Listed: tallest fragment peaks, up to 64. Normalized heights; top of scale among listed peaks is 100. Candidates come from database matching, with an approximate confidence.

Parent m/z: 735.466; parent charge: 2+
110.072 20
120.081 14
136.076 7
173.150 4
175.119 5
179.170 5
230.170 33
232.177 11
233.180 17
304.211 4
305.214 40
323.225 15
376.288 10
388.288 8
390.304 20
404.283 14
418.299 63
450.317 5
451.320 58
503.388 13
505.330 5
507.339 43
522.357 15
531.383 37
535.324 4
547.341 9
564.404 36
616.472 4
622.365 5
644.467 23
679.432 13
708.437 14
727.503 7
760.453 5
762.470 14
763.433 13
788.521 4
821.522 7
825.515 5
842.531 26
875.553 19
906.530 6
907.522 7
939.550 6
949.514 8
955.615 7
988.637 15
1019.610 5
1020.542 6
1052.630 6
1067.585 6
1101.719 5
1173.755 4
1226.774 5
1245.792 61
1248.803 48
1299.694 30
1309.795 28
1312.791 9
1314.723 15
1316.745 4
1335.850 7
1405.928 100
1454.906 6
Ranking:
  (tmtpro)-LILM(ox)DLK(tmtpro)	99%
Modifications: a TMTpro tag on the N-terminus, oxidation on M4 and a TMTpro tag on K7
Elemental formula: C55[13C]14H122N10[15N]4O17S
Intensity explained: 40%
Organism: Python bivittatus
Neutral mass: 1468.917 Da
Residues the ladder does not order: none
What each peak is: 418.299 b1, 451.320 y1, 305.214 whole tag, 531.383 b2, 564.404 y2, 842.531 b5-64, 644.467 b3, 390.304 a1, 875.553 y5-64, 988.637 y6-64, 762.470 y4-64, 679.432 y3, 503.388 a2, 955.615 b6-64, 907.522 b5 iso1, 727.503 b4-64, 1052.630 y6, 939.550 y5, 906.530 b5, 1019.610 b6, 616.472 a3

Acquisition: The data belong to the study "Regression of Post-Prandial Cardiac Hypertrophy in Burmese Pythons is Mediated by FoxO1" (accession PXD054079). Sample: Python bivittatus. Sample conditions: material: heart ventricle tissue; mixed: pooled feeding timepoints (TMT multiplex). Digested with trypsin. Mass spectrometer: Q Exactive HF-X. The software merged each recognised isotope cluster into one peak at charge 1.